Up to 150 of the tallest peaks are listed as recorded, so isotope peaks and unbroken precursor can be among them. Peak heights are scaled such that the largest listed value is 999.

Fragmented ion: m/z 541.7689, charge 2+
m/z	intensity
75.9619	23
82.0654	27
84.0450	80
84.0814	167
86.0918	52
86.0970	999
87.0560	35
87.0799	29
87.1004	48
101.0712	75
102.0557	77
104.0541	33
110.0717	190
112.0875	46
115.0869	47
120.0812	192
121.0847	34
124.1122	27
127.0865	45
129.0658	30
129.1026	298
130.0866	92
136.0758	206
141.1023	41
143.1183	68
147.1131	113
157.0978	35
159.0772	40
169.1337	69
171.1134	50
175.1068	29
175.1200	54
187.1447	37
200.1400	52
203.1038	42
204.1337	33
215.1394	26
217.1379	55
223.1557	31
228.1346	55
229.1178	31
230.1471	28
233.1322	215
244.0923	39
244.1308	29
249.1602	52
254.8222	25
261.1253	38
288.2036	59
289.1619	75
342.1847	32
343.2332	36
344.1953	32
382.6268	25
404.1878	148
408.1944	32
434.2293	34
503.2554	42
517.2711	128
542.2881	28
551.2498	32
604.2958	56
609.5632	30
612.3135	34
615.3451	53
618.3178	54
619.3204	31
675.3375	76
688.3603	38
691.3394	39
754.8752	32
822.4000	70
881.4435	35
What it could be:
#1 M(+15.99)IFATGNQGK (prob. 0.99)
Modified residues: oxidation on M1
Chemical formula: C46H75N13O15S
Error: +0.6 ppm
Backbone bonds with an ion: 6 of 9
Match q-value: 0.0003
Protein: dITP/XTP pyrophosphatase (rdgB, B0MID5)
Location: 5-14
Species: Anaerostipes caccae
Peak identities: Imm-Q-NH3 = 84.0450 | Imm-K-NH3 = 84.0814 | Imm-L/I = 86.0970 | Imm-N = 87.0560 | Imm-L/I 13C = 87.1004 | Imm-Q = 101.0712 | Imm-M = 104.0541 | Imm-F = 120.0812 | Imm-F 13C = 121.0847 | y1-H2O+ = 129.1026 | y1-NH3+ = 130.0866 | y1+ = 147.1131 | y2+ = 204.1337 | a2+ = 233.1322 | b2+ = 261.1253 | b3-CH4SO+ = 344.1953 | b3+ = 408.1944 | y5+ = 503.2554 | y6+ = 604.2958 | y7+ = 675.3375 | y8+ = 822.4000

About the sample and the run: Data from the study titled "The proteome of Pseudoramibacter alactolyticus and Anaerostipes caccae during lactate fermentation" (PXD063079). Organisms in this study: Anaerostipes caccae and Pseudoramibacter alactolyticus. Sample conditions: material: cells; time: mid-exponential phase. The proteins underwent trypsin digestion. The mass spectrometer used was Q Exactive, with HCD as the fragmentation method.